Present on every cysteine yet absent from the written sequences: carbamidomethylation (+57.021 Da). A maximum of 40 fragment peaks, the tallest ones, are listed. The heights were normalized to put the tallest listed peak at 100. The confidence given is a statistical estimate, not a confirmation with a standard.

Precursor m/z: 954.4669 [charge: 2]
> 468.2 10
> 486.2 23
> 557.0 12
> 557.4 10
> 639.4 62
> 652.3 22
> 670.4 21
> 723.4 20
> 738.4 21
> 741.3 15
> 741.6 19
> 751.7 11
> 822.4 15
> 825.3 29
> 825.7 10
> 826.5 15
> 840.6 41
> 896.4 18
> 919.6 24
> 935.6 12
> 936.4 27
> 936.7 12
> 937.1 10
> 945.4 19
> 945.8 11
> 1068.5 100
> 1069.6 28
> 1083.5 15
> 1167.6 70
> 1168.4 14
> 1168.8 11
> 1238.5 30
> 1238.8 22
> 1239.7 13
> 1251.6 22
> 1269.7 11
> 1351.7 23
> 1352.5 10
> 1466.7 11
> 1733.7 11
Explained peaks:
ion	m/z
y5	639.4
y6 +V	738.4
y7 +S	825.3
y8 +A	896.4
y10 +DG	1068.5
y11 +V	1167.6
y12 +A	1238.5
y13 +L	1351.7
y14 +D	1466.7
b6	557.4
b7 +L	670.4
b8 +A	741.6
b9 +V	840.6
b12 +DGA	1083.5
b14 +SV	1269.7
b18	1733.7
y9-H2O	935.6
y9-NH3	936.4
b7-H2O	652.3
b8-H2O	723.4
b9-H2O	822.4
b14-H2O	1251.6
precursor-H2O^2	945.4
y10 M+1	1069.6
y11 M+1	1168.4
Peptide: APATTDLAVDGASVTTFDR
Match probability: 99%
Alternatives: n/a
Modified residues: none | Molecular formula: C81H130N22O31 | Calculated mass: 1906.9272 Da | Intensity explained: 76% | Backbone bonds with an ion: 10 of 18 | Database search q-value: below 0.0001 | Species: Prymnesium parvum | Order not shown by the fragments: A1-T5, D10-G11, T15-D18

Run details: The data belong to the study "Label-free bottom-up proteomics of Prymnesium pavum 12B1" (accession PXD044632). The sample was prepared from Prymnesium parvum. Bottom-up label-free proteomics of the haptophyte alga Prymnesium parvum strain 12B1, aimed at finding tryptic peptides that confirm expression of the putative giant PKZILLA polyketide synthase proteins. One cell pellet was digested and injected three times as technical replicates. Sample conditions: strain: 12B1; material: lyophilized cell pellet; extract: tryptic peptides (urea/SDS lysate). Protein digestion was performed with trypsin. The fragmentation method was CID, and the measurements were made on Orbitrap Fusion. Fragment m/z values are accurate only to about 0.5.